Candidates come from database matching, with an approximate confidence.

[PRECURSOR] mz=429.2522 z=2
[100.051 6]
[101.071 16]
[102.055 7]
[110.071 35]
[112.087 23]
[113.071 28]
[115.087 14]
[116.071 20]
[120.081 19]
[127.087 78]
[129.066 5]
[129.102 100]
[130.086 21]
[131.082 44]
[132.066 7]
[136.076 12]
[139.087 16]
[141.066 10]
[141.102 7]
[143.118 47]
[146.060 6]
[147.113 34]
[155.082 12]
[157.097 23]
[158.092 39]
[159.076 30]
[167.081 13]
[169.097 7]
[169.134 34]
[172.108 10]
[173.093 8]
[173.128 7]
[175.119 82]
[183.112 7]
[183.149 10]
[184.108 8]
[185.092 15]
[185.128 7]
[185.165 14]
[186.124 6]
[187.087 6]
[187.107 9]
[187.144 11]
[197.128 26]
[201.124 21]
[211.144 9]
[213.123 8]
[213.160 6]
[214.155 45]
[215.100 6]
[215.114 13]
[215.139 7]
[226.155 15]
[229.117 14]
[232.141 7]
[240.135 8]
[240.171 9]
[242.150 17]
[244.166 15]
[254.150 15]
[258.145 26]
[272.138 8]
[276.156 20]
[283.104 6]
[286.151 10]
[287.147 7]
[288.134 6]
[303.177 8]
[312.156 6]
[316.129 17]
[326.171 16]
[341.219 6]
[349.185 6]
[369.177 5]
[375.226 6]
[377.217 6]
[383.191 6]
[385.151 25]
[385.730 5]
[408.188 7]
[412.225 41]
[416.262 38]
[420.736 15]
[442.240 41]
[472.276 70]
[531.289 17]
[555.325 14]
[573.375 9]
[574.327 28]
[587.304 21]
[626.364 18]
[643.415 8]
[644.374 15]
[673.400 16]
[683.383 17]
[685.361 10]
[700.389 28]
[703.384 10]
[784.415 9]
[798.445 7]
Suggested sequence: (+57.02)-RLDLAGR
How sure: 75%
Runners-up: (+57.02)-RLDIAGR (confidence 10%)
The I/L forms fit the peaks equally well.
Observed mass: 856.490 Da
Fragment assignments for the first candidate:
175.119 → y_1
232.141 → y_2
303.177 → y_3
416.262 → y_4
531.289 → y_5
644.374 → y_6
442.240 → b_3
555.325 → b_4
626.364 → b_5
683.383 → b_6
158.092 → y_1-17
215.114 → y_2-17
286.151 → y_3-17
420.736 → p-17(2+)
112.087 → R-17 immonium

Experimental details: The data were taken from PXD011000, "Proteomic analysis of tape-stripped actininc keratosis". Sample species: Homo sapiens. Conditions of this sample: material: skin stratum corneum (tape strip); clinical group: actinic keratosis lesion. Peptides were generated by digestion with trypsin. Fragment spectra were generated by HCD and measured on Q Exactive.